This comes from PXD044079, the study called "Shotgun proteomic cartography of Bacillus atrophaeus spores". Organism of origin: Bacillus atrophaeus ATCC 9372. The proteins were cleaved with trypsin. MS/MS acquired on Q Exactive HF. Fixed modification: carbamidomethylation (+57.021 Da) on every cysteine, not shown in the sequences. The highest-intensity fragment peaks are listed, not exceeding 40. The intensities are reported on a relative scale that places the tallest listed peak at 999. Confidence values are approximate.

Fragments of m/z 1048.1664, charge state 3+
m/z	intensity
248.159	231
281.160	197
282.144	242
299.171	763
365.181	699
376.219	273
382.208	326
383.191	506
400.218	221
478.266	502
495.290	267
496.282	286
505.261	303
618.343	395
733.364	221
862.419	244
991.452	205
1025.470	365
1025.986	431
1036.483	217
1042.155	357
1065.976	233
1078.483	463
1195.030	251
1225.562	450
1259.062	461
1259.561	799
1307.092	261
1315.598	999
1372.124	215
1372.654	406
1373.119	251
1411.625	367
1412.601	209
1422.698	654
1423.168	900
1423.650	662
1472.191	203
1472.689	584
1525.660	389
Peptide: QAVTIIEEQFQAMKNGEFSEEDIEQTK (0.99)
Theoretical neutral mass: 3141.4812 Da
Mass error: -1.2 ppm
Intensity explained: 65%
Cleavages seen: 17 of 26
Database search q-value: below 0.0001
From protein: Metalloprotease (BATR1942_06230, A0ABM5LWT2)
Residues: 330-356
Organism: Bacillus atrophaeus
Precursor neutral mass: 3141.477 Da
Assignments:
248.16,y2
281.16,b3-H2O
282.14,b3-NH3
299.17,b3
376.22,y3
382.21,b4-H2O
383.19,b4-NH3
400.22,b4
495.29,b5-H2O
496.28,b5-NH3
505.26,y4
618.34,y5
733.36,y6
862.42,y7
991.45,y8
1042.16,prec-H2O^3
1065.98,y18^2
1078.48,y9
1225.56,y10
1259.06,y21^2
1259.56,y21^2 iso1
1307.09,y22-NH3^2
1315.60,y22^2
1372.12,y23^2
1411.63,y12
1472.19,y25^2
1472.69,b13-NH3
1525.66,y13